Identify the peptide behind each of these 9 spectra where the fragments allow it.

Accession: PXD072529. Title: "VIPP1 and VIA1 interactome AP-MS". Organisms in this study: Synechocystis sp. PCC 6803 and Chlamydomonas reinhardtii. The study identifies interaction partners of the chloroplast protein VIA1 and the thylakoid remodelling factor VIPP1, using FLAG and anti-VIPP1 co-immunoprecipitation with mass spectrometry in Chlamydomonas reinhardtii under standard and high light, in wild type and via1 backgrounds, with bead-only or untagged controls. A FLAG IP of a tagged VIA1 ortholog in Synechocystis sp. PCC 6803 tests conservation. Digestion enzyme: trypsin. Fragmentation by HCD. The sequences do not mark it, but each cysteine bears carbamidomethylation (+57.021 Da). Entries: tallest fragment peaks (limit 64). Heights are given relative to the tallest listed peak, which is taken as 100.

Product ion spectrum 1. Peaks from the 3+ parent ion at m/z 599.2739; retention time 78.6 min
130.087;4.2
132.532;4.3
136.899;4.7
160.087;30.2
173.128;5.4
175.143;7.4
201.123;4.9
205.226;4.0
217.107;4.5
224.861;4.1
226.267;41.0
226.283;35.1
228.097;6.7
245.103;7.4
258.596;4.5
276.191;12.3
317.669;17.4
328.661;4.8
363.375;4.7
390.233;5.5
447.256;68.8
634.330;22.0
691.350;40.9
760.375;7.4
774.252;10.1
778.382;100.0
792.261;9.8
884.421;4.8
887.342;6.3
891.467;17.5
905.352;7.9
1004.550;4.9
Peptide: no peptide assigned
Neutral mass: 1794.800 Da

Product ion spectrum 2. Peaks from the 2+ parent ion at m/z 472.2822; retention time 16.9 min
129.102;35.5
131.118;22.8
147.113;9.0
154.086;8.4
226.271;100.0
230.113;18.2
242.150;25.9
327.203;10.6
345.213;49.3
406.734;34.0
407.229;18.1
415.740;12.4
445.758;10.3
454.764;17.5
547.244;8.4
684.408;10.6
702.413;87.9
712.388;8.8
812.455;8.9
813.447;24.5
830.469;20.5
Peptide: IQTQKPTK
Confidence: favoured
Neutral mass: 942.550 Da
Peak annotations: y6 = 702.413 | y3 = 345.213 | y1-H2O = 129.102 | y7-H2O++ = 406.734 | b2 = 242.150 | y7-NH3 = 813.447 | y7 = 830.469 | internal QT = 230.113 | y7-NH3++ = 407.229 | y7++ = 415.740 | y3-H2O = 327.203 | y6-H2O = 684.408 | y1 = 147.113 | y7-H2O = 812.455

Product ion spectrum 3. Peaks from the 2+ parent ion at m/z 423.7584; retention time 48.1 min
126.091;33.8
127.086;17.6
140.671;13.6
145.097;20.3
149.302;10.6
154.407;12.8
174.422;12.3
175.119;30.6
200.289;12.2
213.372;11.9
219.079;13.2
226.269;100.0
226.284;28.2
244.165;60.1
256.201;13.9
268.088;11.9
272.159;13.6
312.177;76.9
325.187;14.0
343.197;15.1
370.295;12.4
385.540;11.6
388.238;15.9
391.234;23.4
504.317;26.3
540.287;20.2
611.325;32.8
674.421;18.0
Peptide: ATK[Acetyl]LFPK
Confidence: uncertain
Close rivals: [Acetyl]-ATKLFPK [outside chance]
Same sequence; the site is what is uncertain.
Neutral mass: 845.502 Da
Peak annotations (first sequence): y2 = 244.165 | K(ac)-NH3 immonium = 126.091 | y4 = 504.317 | y3 = 391.234 | a2 = 145.097 | y5 = 674.421 | y6++ = 388.238 | b3 = 343.197 | b3-H2O = 325.187

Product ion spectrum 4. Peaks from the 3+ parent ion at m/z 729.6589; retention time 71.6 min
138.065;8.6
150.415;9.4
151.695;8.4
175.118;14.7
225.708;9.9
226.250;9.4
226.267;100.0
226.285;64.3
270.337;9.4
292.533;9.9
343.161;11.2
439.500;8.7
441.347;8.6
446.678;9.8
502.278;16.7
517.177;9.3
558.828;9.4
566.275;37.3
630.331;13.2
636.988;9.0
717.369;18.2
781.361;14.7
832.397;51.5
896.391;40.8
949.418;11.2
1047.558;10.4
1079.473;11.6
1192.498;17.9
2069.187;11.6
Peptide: no peptide assigned
Neutral mass: 2185.955 Da

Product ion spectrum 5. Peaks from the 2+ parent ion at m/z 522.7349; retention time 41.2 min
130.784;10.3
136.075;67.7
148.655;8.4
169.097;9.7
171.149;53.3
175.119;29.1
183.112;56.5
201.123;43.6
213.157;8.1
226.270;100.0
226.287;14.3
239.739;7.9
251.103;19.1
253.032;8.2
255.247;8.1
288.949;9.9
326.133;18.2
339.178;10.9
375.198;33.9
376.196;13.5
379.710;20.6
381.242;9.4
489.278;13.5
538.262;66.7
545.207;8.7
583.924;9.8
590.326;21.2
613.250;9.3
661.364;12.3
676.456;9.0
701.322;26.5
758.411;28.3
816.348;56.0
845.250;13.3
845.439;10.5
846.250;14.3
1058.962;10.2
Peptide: EVDYYAER
Confidence: probable
Mods: none | Precursor mass error: -0.7 ppm | From protein: AAA+ ATPase domain-containing protein (CHLRE_01g019850v5, A0A2K3E613) | Location: 581-588 | Species: Chlamydomonas reinhardtii | Neutral mass: 1043.455 Da
Peak annotations: Y immonium = 136.075 | y4 = 538.262 | y6 = 816.348 | a2 = 201.123 | y3 = 375.198 | y1 = 175.119 | y5 = 701.322 | b3-H2O = 326.133

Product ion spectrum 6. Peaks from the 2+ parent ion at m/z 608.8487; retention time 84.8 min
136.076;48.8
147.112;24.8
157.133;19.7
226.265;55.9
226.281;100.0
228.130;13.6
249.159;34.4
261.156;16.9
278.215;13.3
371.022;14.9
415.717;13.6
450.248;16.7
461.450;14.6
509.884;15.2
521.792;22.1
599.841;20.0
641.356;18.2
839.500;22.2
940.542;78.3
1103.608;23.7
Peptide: no peptide assigned
Neutral mass: 1215.683 Da

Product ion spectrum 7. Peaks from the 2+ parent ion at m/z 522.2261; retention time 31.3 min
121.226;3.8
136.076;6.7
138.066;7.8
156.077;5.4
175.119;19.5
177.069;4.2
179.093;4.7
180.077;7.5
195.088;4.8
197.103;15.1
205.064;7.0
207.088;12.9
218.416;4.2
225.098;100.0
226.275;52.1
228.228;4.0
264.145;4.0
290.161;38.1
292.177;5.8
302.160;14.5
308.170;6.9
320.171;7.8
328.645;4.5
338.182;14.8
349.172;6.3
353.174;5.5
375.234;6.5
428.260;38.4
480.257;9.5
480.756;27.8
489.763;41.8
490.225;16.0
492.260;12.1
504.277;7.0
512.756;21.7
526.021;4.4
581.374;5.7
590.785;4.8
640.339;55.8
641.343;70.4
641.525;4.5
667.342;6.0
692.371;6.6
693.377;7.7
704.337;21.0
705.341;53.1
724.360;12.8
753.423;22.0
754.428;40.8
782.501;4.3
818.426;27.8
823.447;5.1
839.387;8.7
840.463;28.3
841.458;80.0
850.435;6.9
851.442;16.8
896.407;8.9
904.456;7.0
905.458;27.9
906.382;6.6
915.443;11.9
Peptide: no confident match
Neutral mass: 1042.438 Da

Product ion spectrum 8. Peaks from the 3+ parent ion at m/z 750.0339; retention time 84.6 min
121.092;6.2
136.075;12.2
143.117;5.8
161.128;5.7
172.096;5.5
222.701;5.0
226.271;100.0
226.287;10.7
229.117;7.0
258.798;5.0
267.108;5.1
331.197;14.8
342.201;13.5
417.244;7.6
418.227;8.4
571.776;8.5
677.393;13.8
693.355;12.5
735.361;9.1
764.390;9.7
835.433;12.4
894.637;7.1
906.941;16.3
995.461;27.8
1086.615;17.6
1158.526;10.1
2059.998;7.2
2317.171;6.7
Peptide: no confident match
Neutral mass: 2247.080 Da

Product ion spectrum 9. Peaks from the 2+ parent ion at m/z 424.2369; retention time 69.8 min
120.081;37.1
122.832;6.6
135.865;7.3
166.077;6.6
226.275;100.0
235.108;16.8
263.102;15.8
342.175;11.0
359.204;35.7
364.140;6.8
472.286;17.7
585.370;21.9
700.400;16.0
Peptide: FDPKVNK
Confidence: uncertain
Neutral mass: 846.459 Da
Peak annotations: F immonium = 120.081 | y5 = 585.370 | a2 = 235.108 | y6 = 700.400 | b2 = 263.102 | b6-H2O++ = 342.175